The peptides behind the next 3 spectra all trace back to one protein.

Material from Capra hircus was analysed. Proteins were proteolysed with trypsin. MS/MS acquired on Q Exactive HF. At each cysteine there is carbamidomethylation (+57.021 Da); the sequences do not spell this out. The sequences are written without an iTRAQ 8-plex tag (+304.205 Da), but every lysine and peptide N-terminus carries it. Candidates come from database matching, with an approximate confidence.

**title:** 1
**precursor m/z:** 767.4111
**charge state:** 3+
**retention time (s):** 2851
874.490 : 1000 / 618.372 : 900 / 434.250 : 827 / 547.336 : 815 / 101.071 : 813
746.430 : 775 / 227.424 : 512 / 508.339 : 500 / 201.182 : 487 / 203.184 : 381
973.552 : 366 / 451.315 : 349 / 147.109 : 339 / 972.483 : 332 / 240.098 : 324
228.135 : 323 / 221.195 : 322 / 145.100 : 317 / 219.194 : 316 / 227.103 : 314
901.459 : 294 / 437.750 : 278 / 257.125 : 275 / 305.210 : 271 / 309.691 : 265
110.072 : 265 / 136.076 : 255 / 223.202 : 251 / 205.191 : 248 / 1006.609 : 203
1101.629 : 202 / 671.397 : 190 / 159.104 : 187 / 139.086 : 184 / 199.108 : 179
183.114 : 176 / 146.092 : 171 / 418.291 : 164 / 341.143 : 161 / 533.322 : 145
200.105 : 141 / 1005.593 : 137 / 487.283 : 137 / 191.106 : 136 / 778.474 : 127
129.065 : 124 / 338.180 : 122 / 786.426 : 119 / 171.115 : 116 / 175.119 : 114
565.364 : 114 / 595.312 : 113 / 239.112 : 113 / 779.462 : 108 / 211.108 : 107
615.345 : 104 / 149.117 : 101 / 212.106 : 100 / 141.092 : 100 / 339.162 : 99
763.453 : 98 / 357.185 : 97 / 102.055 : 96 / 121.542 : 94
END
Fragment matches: 451.32 y1 +K, 508.34 y2 +G, 671.40 y3 +Y, 786.43 y4 +D, 901.46 y5 +D, 972.48 y6 +A, 434.25 b1 +E, 547.34 b2 +L, 618.37 b3 +A, 746.43 b4 +Q, 874.49 b5 +Q, 973.55 b6 +V, 1101.63 b7 +Q, 101.07 imm Q, 102.06 imm E, 136.08 imm Y, 305.21 intact tag
Sequences that fit:
* ELAQQVQQVADDYGK, probability 99%

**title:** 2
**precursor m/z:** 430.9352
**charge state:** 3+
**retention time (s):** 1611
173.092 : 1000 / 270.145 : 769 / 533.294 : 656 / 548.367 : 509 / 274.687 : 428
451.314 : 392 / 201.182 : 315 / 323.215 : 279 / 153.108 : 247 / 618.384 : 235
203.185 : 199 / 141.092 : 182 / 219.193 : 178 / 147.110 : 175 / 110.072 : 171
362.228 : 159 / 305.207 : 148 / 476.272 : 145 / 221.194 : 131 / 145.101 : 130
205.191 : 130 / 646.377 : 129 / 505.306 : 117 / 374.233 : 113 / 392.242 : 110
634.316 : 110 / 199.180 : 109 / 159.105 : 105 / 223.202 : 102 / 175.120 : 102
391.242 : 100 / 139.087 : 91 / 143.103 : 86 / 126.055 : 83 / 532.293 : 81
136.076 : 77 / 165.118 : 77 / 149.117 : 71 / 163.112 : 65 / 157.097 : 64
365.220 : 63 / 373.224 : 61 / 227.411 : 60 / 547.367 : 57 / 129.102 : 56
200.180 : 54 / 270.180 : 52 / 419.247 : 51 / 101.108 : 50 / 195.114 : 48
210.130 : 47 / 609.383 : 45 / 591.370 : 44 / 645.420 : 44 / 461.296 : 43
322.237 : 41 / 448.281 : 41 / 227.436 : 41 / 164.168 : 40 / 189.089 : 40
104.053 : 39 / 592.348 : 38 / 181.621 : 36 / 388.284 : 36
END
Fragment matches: 451.31 y1 +K, 548.37 y2 +P, 274.69 y2++, 645.42 y3 +P, 323.22 y3++, 362.23 b1 +G, 476.27 b3 +GG, 533.29 b4 +G, 646.38 b5 +L, 448.28 a3, 618.38 a5
Sequences that fit:
* GGGGLPPK, probability 99%

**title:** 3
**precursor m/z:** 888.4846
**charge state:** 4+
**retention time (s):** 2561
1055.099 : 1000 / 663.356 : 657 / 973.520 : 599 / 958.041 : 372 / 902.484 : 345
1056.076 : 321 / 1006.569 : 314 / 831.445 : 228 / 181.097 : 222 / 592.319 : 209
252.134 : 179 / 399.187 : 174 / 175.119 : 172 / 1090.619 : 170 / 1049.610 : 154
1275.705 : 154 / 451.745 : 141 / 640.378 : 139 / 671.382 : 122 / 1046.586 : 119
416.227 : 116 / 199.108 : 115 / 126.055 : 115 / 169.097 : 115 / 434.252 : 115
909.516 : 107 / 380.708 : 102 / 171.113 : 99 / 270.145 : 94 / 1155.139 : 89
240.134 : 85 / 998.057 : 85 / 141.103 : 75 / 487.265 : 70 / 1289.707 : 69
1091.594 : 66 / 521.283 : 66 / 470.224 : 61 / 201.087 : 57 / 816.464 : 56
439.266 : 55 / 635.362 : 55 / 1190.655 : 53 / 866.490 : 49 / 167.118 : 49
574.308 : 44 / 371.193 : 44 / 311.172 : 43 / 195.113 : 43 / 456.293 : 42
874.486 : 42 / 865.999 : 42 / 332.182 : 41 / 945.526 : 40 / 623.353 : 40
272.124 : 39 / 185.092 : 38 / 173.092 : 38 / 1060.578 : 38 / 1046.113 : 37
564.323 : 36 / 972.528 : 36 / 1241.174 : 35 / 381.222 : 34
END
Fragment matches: 175.12 y1 +R, 456.29 y4 +PAI, 640.38 y6 +PS, 1049.61 y10, 1275.71 y12 +PE, 816.46 y15++ +VTR, 866.00 y16++ +V, 909.52 y17++ +S, 958.04 y18++ +P, 1006.57 y19++ +P, 671.38 y19+++, 1055.10 y20++ +P, 1090.62 y21++ +A, 1155.14 y22++ +E, 1190.66 y23++ +A, 1241.17 y24++ +T, 1289.71 y25++ +P, 434.25 b1 +E, 521.28 b2 +S, 592.32 b3 +A, 663.36 b4 +A, 831.45 b6 +PA, 902.48 b7 +A, 973.52 b8 +A, 439.27 y4-NH3, 623.35 y6-NH3, 998.06 y19-NH3++, 1046.59 y20-NH3++, 574.31 b3-H2O, 564.32 a3, 945.53 a8, 141.10 int(AP-CO), 167.12 int(PP-CO), 169.10 int(AP), 171.11 int(PT-CO), 173.09 int(TA), 181.10 int(PT-H2O), 185.09 int(PS), 195.11 int(PP), 199.11 int(PT), 201.09 int(AE), 240.13 int(AAP), 252.13 int(APT-H2O), 270.15 int(APT), 272.12 int(AEA), 311.17 int(AAPA), 399.19 int(PTAE), 470.22 int(PTAEA)
Sequences that fit:
* ESAAPAAAPTAEAPPPSVVTRPEPQALPSPAIR, probability 99%

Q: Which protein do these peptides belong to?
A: RNA helicase (DDX17, A0A452FIP5).

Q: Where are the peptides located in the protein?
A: ESAAPAAAPTAEAPPPSVVTRPEPQALPSPAIR (36-68), GGGGLPPK (101-108), ELAQQVQQVADDYGK (255-269).

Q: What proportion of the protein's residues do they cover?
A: Covered: 56 of 729 residues = 8%.